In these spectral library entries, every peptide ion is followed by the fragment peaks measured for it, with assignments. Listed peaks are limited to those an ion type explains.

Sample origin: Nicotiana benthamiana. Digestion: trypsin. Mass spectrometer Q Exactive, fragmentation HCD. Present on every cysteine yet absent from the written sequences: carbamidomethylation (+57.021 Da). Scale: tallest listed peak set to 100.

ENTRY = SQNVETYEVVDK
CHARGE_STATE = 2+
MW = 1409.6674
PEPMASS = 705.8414
- 186.124 <17> int NV-CO
- 199.071 <19> b2-NH3+
- 214.117 <7> int NV
- 216.098 <100> b2+
- 262.138 <18> y2+
- 265.118 <9> int TY
- 293.114 <7> int YE
- 313.114 <11> b3-NH3+
- 330.141 <40> b3+
- 361.207 <21> y3+
- 401.217 <15> a4+
- 429.210 <9> b4+
- 460.278 <19> y4+
- 523.207 <12> int ETYE
- 752.385 <17> y6+
- 853.430 <26> y7+
- 964.460 <10> y8-H2O+
- 982.470 <64> y8+
- 1081.541 <20> y9+
- 1178.565 <11> y10-NH3+
- 1195.583 <46> y10+
//
ID confidence: confident, 99%